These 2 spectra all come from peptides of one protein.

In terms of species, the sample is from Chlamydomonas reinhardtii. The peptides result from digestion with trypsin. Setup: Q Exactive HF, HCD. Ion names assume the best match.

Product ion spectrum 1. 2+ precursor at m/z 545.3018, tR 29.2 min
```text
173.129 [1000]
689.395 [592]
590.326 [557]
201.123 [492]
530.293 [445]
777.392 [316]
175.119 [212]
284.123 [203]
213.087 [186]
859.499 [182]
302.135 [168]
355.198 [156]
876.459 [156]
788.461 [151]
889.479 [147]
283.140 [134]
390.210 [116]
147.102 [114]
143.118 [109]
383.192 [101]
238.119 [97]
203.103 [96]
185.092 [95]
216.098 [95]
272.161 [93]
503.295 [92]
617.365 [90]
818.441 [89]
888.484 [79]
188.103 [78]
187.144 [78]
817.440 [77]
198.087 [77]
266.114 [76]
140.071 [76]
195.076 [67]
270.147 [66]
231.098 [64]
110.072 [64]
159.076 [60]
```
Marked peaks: [(175.119, "y(1)+ +R"), (390.210, "y(3)+ +TN"), (503.295, "y(4)+ +I"), (590.326, "y(5)+ +S"), (689.395, "y(6)+ +V"), (788.461, "y(7)+ +V"), (859.499, "y(8)+ +A"), (231.098, "b(2)+ +ET"), (302.135, "b(3)+ +A"), (213.087, "b(2)-H2O+"), (284.123, "b(3)-H2O+"), (383.192, "b(4)-H2O+"), (203.103, "a(2)+"), (272.161, "internal TAV")]
What it could be:
  ETAVVSITNR, firm, 99%

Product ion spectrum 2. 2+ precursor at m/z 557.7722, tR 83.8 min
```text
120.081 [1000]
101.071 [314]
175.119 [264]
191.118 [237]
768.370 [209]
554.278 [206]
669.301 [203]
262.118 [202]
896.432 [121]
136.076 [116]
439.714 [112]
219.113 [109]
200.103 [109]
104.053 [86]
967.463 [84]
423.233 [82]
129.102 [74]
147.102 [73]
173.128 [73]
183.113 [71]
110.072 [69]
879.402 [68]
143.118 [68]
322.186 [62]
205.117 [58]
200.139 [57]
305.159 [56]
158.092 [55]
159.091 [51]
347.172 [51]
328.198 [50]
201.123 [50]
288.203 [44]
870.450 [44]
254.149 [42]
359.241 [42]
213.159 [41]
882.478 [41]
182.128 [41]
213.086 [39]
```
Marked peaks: [(175.119, "y(1)+ +R"), (322.186, "y(2)+ +F"), (423.233, "y(3)+ +T"), (554.278, "y(4)+ +M"), (669.301, "y(5)+ +D"), (768.370, "y(6)+ +V"), (896.432, "y(7)+ +Q"), (967.463, "y(8)+ +A"), (219.113, "b(2)+ +FA"), (347.172, "b(3)+ +Q"), (158.092, "y(1)-NH3+"), (305.159, "y(2)-NH3+"), (879.402, "y(7)-NH3+"), (439.714, "y(7)-H2O++"), (191.118, "a(2)+"), (200.103, "internal AQ"), (101.071, "immonium Q"), (104.053, "immonium M"), (120.081, "immonium F")]
What it could be:
  FAQVDMTFR, firm, 99%

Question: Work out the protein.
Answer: AAA+ ATPase domain-containing protein (CHLRE_02g107350v5, A0A2K3E2Q0).